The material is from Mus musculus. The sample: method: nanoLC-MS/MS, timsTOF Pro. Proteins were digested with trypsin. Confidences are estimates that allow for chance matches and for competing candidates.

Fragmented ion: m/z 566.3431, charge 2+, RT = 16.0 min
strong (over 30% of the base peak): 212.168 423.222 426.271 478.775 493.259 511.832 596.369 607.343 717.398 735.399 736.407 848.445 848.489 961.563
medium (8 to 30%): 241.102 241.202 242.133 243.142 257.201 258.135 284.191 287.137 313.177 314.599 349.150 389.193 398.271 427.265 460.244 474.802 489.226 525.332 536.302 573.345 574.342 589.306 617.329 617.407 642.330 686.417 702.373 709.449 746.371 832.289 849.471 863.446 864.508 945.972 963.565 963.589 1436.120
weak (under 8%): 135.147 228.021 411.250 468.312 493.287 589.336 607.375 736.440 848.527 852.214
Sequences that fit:
#1 [Carbamidomethyl]-ILLQAIFEK | 0.90
PTMs: carbamidomethylation on the N-terminus
Monoisotopic mass: 1130.6699 Da
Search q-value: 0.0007
Source protein: EF-hand calcium-binding domain-containing protein 5 (Efcab5, A0JP43)
Location: 776-784
Species: Mus musculus
Observed mass: 1130.672 Da
Peak annotations: 284.191 -> b2+, 423.222 -> y3+, 426.271 -> int. LLQA, 525.332 -> b4+, 536.302 -> y4+, 589.336 -> y5-H2O+, 596.369 -> b5+, 607.343 -> y5+, 709.449 -> b6+, 717.398 -> y6-H2O+, 735.399 -> y6+, 848.489 -> y7+, 961.563 -> y8+